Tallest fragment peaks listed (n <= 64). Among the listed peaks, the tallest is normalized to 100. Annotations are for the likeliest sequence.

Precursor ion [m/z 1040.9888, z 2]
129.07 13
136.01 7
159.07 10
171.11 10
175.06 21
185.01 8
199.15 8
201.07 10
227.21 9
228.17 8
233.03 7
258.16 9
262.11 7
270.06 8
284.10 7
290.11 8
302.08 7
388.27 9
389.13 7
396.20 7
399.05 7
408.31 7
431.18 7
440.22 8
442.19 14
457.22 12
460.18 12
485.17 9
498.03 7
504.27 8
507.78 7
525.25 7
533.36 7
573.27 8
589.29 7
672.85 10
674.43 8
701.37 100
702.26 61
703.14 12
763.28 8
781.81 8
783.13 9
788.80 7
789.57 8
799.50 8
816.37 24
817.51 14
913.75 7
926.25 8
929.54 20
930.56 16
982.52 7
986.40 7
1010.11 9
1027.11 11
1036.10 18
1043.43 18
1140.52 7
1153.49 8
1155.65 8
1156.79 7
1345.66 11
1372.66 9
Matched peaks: y1 175.06; y4 533.36; y6 701.37; y7 816.37; y8 929.54; y10 1155.65; b9 926.25; y3-17 388.27; y7-17 799.50; b2-18 171.11; b3-18 258.16; b5-18 460.18; y7 iso1 817.51; y10 iso1 1156.79
Candidate: STSSDMTSEILLDPAQTER (fairly confident)
Chemical formula: C84H141N23O36S
Monoisotopic mass: 2079.9630 Da
Intensity explained: 34%
Backbone bonds with an ion: 6 of 18
Observed mass: 2079.963 Da
Stretches of unproven order: S1-E9, P14-A15, Q16-E18

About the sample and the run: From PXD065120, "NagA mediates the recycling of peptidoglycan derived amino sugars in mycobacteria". Species of origin: Mycolicibacterium smegmatis. Conditions of this sample: material: whole cells; medium: Middlebrook 7H9; time: mid-exponential phase (OD600 0.8); genotype: nagA deletion mutant. The protease used was trypsin. Spectrometer: Orbitrap Fusion. Low-resolution MS/MS; allow 0.5 m/z on fragment masses.